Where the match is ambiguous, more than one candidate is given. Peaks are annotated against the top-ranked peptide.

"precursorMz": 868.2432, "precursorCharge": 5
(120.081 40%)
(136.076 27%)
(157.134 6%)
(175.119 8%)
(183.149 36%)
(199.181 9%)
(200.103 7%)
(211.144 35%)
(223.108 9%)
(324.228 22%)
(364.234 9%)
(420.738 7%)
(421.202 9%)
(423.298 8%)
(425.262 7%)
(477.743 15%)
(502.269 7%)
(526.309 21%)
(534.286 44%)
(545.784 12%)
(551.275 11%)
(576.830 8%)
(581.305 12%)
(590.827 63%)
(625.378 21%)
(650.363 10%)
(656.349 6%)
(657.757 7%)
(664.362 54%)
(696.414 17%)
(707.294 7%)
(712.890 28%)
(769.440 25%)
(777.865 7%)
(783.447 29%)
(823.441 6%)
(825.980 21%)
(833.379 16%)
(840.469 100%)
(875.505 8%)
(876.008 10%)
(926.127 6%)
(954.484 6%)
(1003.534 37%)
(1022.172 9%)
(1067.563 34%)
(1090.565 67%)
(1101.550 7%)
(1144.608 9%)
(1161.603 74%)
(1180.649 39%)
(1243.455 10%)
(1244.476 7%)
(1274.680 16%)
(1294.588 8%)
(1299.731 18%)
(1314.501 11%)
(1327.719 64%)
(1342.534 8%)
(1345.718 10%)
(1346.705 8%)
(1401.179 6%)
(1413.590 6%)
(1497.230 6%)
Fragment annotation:
175.119 y1 +R
425.262 y3 +HI
526.309 y4 +T
625.378 y5 +V
696.414 y6 +A
783.447 y7 +S
840.469 y8 +G
420.738 y8^2
1003.534 y9 +Y
502.269 y9^2
1090.565 y10 +S
545.784 y10^2
1161.603 y11 +A
581.305 y11^2
1274.680 y12 +I
1345.718 y13 +A
823.441 y16^2 +TAQ
1294.588 y24^2
364.234 b3 +LLH
1067.563 b9
534.286 b9^2
1180.649 b10 +L
590.827 b10^2
1327.719 b11 +F
664.362 b11^2
712.890 b12^2 +P
825.980 b14^2 +II
875.505 b15^2 +V
1497.230 y28-NH3^2
199.181 a2
183.149 int. PI-CO
200.103 int. AQ
211.144 int. PI
324.228 int. PII
423.298 int. PIIV
120.081 Imm-F
136.076 Imm-Y
876.008 b15^2 iso1
Candidate sequences: {"LLHYRPSAELFPIIVSQDC(+57.02)GHEETAQAIASYGSAVTHIR": "confident, 99%"}
Elemental formula: C192H298N54O59S; Precursor error: +2.2 ppm; Bonds covered: 20 of 38; Source protein: Alpha-1,3-mannosyl-glycoprotein 2-beta-N-acetylglucosaminyltransferase (MGAT1, P26572); Species: Homo sapiens; Neutral mass: 4336.180 Da; Stretches of unproven order: L1-H3, Y4-E9, S16-E23, T24-Q26, H37-I38

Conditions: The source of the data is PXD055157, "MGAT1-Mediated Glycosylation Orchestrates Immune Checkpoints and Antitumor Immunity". Source organism: Homo sapiens. Experimental condition: strain: MDA-MB-468; material: cell lysate; extract: anti-Flag immunopurification, on-bead digest. The protein sample was treated with trypsin for digestion. Fragmentation by HCD; spectra measured on Q Exactive Plus.